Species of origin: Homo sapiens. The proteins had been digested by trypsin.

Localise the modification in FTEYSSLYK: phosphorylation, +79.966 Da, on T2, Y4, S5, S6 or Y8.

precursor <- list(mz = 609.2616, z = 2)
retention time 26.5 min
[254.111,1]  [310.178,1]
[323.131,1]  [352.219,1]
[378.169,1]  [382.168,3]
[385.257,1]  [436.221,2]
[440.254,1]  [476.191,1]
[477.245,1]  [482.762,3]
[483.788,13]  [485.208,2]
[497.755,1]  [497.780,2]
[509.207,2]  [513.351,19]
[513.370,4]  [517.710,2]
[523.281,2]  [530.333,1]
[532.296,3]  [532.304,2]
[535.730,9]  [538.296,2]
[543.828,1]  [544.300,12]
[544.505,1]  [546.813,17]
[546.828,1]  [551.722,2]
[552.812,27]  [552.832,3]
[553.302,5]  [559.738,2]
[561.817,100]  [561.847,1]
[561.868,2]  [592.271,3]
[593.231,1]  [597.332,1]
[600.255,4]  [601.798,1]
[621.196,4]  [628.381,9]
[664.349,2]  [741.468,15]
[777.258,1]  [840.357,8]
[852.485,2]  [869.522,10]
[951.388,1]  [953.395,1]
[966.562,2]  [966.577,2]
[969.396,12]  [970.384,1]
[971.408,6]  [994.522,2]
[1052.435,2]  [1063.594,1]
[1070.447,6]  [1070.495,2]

The site is Y4, and the peptide is written FTEY(ph)SSLYK. The signal assigned to y5 at 597.332 and b4 at 621.196 is compatible with Y4 and not with S5. Placement on Y4 fits y7^2 at 485.208, y6 at 840.357 and y7 at 969.396; placement on T2 does not. Judged by y5 at 597.332 and b4 at 621.196, the fit is to Y4 and not to S6.

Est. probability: 99%
Interpreted peaks: y2 (310.178), b3 (378.169), y7-H2O^2 (476.191), y7^2 (485.208), y8^2 (535.730), y5 (597.332), p-H2O^2 (600.255), b4 (621.196), b6-H2O (777.258), y6 (840.357), y7-H2O (951.388), y7 (969.396), y8-H2O (1052.435), y8 (1070.447)